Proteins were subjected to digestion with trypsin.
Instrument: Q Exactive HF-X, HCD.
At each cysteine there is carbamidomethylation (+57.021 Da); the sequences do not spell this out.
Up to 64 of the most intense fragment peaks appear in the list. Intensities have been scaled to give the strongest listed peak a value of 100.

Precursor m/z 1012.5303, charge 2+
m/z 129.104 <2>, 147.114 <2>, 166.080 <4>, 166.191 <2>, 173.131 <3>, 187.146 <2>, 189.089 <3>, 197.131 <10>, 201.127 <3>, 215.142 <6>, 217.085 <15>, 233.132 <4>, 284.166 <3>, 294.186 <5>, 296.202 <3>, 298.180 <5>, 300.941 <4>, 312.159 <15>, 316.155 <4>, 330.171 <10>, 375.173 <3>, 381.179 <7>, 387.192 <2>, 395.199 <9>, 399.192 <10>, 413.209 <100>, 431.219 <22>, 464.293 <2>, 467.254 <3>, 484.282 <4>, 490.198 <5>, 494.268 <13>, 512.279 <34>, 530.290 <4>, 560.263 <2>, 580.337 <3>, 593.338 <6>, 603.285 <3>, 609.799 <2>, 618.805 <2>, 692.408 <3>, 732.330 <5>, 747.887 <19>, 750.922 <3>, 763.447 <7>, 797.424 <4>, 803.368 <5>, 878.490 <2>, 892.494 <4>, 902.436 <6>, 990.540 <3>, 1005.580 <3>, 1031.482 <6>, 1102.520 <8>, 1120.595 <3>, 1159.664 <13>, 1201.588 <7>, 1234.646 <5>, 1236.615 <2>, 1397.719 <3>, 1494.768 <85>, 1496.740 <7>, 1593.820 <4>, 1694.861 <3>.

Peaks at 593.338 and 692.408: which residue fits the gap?
Difference 99.070, in line with valine (V) (residue mass 99.068).

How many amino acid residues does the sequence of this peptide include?
Residues: 18.

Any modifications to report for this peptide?
No modifications to list.

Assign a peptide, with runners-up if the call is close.
DTITVPYNDLEAVEAVFK [0.99]

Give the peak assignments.
413.209 (b4-H2O) | 1494.768 (y13) | 512.279 (b5-H2O) | 431.219 (b4) | 747.887 (y13²⁺) | 312.159 (b3-H2O) | 217.085 (b2) | 197.131 (internal-VP) | 330.171 (b3) | 763.447 (y7) | 593.338 (y5) | 215.142 (internal-TI) | 490.198 (internal-PYND) | 298.180 (internal-TVP) | 732.330 (internal-PYNDLE) | 1234.646 (y11) | 294.186 (y2) | 797.424 (y14²⁺) | 892.494 (y8) | 530.290 (b5) | 692.408 (y6) | 1005.580 (y9) | 1397.719 (y12) | 375.173 (internal-PYN) | 1120.595 (y10) | 173.131 (internal-TV-CO) | 189.089 (a2) | 603.285 (internal-PYNDL) | 201.127 (internal-TV) | 187.146 (internal-TI-CO) | 129.104 (y1-H2O) | 147.114 (y1) | 464.293 (y4)